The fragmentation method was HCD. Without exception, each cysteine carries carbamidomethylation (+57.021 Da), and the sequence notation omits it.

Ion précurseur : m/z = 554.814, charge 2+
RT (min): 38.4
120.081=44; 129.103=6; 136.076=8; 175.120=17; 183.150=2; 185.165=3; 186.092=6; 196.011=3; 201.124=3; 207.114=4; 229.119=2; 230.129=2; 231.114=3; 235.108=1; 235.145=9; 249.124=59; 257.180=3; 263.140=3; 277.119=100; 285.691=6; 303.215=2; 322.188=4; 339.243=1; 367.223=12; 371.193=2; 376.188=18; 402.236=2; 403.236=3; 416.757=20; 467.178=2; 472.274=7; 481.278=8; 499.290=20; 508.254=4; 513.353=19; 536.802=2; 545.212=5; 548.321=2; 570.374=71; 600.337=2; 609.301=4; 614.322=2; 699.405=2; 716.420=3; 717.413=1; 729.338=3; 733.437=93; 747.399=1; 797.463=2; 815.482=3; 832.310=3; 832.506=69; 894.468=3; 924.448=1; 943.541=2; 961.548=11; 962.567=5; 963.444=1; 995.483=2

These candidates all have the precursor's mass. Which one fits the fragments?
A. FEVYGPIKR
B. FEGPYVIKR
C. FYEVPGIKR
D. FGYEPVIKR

Choice A (FEVYGPIKR). The number of matched b and y ions is 14 for A, 7 for B, 6 for C and 4 for D.

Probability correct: 0.99
Ion assignments: 120.081: immonium F; 136.076: immonium Y; 175.120: y1; 201.124: int. EV-28; 229.119: int. EV; 235.145: int. VY-28; 249.124: a2; 257.180: y4^2; 263.140: int. VY; 277.119: b2; 285.691: y5^2; 303.215: y2; 367.223: y6^2; 376.188: b3; 416.757: y7^2; 472.274: y8-18^2; 481.278: y8^2; 513.353: y4; 570.374: y5; 733.437: y6; 815.482: y7-17; 832.506: y7; 943.541: y8-18; 961.548: y8